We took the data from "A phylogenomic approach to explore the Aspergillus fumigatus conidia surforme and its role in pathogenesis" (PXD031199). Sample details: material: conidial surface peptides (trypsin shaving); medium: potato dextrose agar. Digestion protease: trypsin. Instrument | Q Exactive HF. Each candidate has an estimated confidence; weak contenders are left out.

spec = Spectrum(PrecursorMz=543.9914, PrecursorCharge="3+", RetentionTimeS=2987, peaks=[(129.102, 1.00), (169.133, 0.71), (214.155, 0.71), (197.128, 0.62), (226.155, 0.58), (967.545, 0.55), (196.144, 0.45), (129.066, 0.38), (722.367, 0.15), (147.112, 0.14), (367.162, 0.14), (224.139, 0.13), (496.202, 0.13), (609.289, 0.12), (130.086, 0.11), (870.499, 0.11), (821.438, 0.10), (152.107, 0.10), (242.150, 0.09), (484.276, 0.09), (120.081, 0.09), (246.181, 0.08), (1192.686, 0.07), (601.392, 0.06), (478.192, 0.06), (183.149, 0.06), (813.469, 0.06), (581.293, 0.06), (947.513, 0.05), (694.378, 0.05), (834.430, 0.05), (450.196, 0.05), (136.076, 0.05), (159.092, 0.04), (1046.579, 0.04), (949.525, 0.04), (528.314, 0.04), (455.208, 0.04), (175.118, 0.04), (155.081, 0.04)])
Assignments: 147.112 -> y1, 246.181 -> y2, 601.392 -> y5, 813.469 -> y7, 870.499 -> y8, 967.545 -> y9, 484.276 -> y9^2+, 1192.686 -> y11, 242.150 -> b2, 129.102 -> y1-18, 130.086 -> y1-17, 224.139 -> b2-18, 214.155 -> a2, 367.162 -> int PGPD, 496.202 -> int PGPDE, 609.289 -> int PGPDEI
Call: QIPVPKPGPDEILVK
ID confidence: firm, 99%
Mods: none; Chemical formula: C76H128N18O21; Intensity explained: 48%; Observed mass: 1628.952 Da; Order not shown by the fragments: Q1-I2, P3-V4, P5-K6, P9-D10, E11-L13